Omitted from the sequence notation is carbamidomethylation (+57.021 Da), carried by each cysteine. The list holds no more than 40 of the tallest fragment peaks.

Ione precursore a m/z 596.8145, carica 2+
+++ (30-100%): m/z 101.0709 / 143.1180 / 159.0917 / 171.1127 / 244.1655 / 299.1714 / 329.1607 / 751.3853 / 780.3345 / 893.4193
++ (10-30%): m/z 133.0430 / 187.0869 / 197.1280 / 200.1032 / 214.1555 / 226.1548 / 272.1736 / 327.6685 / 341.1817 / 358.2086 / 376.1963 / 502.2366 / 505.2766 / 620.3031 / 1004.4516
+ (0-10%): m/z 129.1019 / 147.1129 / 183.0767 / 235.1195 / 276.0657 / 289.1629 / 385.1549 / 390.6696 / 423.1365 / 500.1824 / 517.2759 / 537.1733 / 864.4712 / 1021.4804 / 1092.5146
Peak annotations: 289.1629 y2 +NR, 517.2759 y4 +VE, 327.6685 y5++ +H, 751.3853 y6 +P, 376.1963 y6++, 864.4712 y7 +I, 329.1607 b3 +AAW, 159.0917 W immonium
Proposed peptide: AAWIPHVENR
Posterior probability: 99%
Not ruled out: none in contention
PTMs: none
Formula: C54H81N17O14
Theoretical neutral mass: 1191.6149 Da
Mass error: -0.4 ppm
Protein match: Secretogranin-2 (SCG2, P13521)
Taxon: Homo sapiens
Measured neutral mass: 1191.614 Da

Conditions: Species in the dataset: Homo sapiens and Mus musculus. Experimental condition: material: pancreatic islets. Proteolysis was carried out with trypsin. Instrument: Q Exactive; fragmentation: HCD.